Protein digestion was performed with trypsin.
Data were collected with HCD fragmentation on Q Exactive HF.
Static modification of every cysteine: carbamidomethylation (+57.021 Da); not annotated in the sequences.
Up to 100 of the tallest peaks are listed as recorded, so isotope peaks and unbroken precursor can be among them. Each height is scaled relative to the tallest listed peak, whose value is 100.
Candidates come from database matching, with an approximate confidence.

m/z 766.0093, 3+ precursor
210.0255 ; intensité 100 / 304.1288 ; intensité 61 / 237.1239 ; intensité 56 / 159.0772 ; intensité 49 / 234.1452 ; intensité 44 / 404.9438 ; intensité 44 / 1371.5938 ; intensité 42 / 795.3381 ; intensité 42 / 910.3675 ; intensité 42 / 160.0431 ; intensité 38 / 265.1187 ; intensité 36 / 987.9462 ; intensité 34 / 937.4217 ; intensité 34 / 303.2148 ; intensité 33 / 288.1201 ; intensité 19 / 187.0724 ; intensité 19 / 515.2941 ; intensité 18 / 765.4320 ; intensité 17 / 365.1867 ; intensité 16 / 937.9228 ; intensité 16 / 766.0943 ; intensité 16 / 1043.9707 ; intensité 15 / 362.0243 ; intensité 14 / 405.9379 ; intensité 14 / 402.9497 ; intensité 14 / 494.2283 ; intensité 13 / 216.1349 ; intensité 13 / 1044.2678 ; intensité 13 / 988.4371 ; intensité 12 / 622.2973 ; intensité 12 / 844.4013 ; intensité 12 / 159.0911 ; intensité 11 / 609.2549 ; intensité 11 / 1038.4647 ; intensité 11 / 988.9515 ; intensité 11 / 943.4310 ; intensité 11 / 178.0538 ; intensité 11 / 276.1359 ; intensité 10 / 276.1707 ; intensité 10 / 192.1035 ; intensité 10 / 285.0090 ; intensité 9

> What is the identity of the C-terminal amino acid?
K, lysine.

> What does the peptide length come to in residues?
Number of residues: 20.

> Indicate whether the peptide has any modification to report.
Negative.

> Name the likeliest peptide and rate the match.
#1 GTYTGETSKGEFKDWDEMSK [very strong]

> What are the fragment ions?
b2 159.0772 | imm. W 159.0911 | int GE 187.0724 | y2-H2O 216.1349 | y2 234.1452 | int TY-CO 237.1239 | int TY 265.1187 | int FK 276.1707 | int TGE 288.1201 | b3-H2O 304.1288 | y3 365.1867 | y4 494.2283 | b6 609.2549 | y6 795.3381 | y7 910.3675 | y16(2+) 937.4217 | y16(2+) iso1 937.9228 | y17(2+) 987.9462 | y8 1038.4647 | y11 1371.5938

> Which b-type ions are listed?
b2 and b6.

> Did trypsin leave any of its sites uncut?
The enzyme failed to cut after K9 and K13, giving a count of 2.

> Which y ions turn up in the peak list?
y2, y3, y4, y6, y7, y8, y11, y16 and y17.

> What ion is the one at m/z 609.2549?
m/z 609.2549 corresponds to b6, i.e. the first 6 residues (GTYTGE), charge 1+.